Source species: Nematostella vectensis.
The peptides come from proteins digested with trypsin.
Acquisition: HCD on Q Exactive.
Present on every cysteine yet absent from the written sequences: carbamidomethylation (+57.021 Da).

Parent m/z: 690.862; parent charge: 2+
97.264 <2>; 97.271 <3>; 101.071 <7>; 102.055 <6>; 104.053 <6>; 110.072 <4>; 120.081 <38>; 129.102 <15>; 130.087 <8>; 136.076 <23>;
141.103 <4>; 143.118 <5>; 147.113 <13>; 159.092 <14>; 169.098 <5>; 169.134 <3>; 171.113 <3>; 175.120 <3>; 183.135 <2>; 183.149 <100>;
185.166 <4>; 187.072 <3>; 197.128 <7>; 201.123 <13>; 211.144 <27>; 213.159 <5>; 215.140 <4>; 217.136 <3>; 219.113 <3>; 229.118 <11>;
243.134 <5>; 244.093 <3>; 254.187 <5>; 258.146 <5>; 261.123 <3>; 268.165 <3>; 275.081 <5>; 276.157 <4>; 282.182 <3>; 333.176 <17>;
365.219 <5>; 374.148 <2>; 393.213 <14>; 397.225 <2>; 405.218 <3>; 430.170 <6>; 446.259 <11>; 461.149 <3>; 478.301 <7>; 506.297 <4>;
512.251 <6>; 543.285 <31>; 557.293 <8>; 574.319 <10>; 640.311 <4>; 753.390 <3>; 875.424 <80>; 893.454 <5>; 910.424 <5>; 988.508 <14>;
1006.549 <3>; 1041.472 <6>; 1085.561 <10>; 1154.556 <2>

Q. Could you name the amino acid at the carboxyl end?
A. Lysine, K.

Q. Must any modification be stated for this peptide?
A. Yes, this peptide has cyclisation to pyroglutamate on the N-terminus.

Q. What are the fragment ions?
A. {"147.11": "y1", "276.16": "y2", "333.18": "y3", "446.26": "y4", "574.32": "y5", "875.42": "y7", "988.51": "y8", "1085.56": "y9", "543.29": "y9 2+", "393.21": "b4", "506.30": "b5", "129.10": "y1-H2O", "130.09": "y1-NH3", "258.15": "y2-H2O", "557.29": "y5-NH3", "197.13": "a2", "268.17": "a3", "365.22": "a4", "478.30": "a5", "282.18": "LAP internal", "397.23": "PIW internal", "430.17": "WDQ internal", "512.25": "PIWD internal", "640.31": "PIWDQ internal", "753.39": "PIWDQL internal", "101.07": "imm Q", "102.06": "imm E", "159.09": "imm W"}

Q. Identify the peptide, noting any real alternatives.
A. (pyro)-QLAPIWDQLGEK, 0.99

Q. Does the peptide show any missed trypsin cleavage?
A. No site was missed.

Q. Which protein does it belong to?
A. Protein disulfide-isomerase (NEMVEDRAFT_v1g118540, A7SHH5), residues 399 to 410.

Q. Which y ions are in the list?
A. y1, y2, y3, y4, y5, y7, y8 and y9.